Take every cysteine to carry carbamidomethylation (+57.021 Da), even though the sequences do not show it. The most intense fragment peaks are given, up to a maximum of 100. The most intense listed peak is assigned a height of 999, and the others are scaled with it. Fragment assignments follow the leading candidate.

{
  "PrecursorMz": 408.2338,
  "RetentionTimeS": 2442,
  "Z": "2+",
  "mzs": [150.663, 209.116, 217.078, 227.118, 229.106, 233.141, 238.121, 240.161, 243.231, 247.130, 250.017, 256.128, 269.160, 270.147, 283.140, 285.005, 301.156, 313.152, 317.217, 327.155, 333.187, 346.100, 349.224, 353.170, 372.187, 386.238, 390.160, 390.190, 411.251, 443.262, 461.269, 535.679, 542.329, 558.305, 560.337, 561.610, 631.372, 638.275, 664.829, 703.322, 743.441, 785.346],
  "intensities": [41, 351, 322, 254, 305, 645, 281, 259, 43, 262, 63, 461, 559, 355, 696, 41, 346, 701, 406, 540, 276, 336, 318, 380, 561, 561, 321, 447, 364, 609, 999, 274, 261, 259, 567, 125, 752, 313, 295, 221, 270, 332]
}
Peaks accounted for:
- 256.128: b3
- 317.217: y3
- 386.238: y4-H2O
- 443.262: y5-H2O
- 461.269: y5
- 542.329: y6-H2O
- 560.337: y6
- 631.372: y7
Proposed peptide: SPAVGSGIK 0.98
Mass error: -2.2 ppm
Backbone bonds with an ion: 4 of 8
Precursor neutral mass: 814.453 Da
Peptide ends: one end was not made by the enzyme
Stretches of unproven order: S1-P2, G5-S6, G7-K9

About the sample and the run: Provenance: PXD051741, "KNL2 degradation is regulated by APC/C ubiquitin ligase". Sampled organism(s): Arabidopsis thaliana. Conditions of this sample: extract: IgG bead affinity purification, in-gel tryptic digest. The digesting enzyme was trypsin. Acquisition was done on maXis.